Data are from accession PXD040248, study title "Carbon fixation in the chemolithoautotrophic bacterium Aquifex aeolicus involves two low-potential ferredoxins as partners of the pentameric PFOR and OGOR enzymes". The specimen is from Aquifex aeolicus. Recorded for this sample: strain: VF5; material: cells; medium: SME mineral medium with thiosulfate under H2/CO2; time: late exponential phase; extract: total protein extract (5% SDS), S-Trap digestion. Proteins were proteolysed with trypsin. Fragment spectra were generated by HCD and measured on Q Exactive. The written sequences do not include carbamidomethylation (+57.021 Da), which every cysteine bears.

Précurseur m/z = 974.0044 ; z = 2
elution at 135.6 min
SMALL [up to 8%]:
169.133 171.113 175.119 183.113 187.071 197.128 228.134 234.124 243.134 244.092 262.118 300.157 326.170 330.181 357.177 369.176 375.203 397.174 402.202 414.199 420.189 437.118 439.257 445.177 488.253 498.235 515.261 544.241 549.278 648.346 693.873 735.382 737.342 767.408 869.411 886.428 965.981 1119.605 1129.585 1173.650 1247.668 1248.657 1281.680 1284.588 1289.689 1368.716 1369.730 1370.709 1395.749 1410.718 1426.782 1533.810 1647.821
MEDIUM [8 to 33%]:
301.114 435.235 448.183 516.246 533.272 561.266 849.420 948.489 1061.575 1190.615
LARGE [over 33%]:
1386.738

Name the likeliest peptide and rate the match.
IGENFPVEIVNSVNPYR
Reliability: confident

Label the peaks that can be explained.
internal-PV-28 at 169.133; b2 at 171.113; y1 at 175.119; internal-GE at 187.071; internal-PV at 197.128; internal-NF-28 at 234.124; internal-EI at 243.134; internal-EN at 244.092; internal-NF at 262.118; b3 at 300.157; internal-GEN at 301.114; internal-PVE at 326.170; b4-17 at 397.174; b4 at 414.199; y3 at 435.235; internal-PVEI at 439.257; internal-GENF at 448.183; a5 at 533.272; b5-17 at 544.241; y4 at 549.278; b5 at 561.266; y5 at 648.346; y12^2+ at 693.873; y6 at 735.382; y13^2+ at 767.408; y7 at 849.420; b8-17 at 869.411; b8 at 886.428; y8 at 948.489; y9 at 1061.575; y10 at 1190.615; y11 at 1289.689; y12-18 at 1368.716; y12-18 isotope at 1369.730; y12 at 1386.738; y13 at 1533.810

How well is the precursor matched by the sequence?
The calculated m/z is 974.0022, so the error is +2.3 ppm.